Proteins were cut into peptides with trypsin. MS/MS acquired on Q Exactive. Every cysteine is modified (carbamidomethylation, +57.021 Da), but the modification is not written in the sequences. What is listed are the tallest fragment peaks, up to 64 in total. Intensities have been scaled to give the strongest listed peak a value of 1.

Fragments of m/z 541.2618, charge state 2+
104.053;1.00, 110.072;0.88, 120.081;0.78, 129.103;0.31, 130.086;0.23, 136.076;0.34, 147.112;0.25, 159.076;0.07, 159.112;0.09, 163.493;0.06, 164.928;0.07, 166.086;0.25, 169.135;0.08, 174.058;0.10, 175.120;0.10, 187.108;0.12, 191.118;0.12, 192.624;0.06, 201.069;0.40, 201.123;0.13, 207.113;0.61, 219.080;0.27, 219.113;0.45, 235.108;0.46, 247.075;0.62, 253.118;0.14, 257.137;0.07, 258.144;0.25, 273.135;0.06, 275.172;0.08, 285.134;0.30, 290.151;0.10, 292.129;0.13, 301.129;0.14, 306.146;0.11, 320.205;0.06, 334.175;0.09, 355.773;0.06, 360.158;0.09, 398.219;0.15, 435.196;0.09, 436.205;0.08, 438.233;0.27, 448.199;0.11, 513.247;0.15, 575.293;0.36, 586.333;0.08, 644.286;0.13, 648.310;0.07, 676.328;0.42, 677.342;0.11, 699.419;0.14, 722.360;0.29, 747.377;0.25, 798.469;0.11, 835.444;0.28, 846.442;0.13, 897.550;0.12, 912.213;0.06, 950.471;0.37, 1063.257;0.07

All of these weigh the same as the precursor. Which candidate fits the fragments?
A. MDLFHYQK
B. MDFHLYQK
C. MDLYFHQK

MDLFHYQK, listed as A. For the b and y ions, the match counts are 10 for A, 7 for B and 7 for C.

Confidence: very high
Interpreted peaks:
M immonium	104.053
H immonium	110.072
F immonium	120.081
y1-H2O	129.103
y1-NH3	130.086
Y immonium	136.076
y1	147.112
a2	219.080
b2	247.075
y2-NH3	258.144
internal-HY-CO	273.135
y2	275.172
internal-FH	285.134
internal-YQ	292.129
internal-HY	301.129
b3	360.158
internal-LFH	398.219
y3	438.233
internal-FHY	448.199
internal-DLFH	513.247
y4	575.293
b5	644.286
y5	722.360
y6	835.444
y7	950.471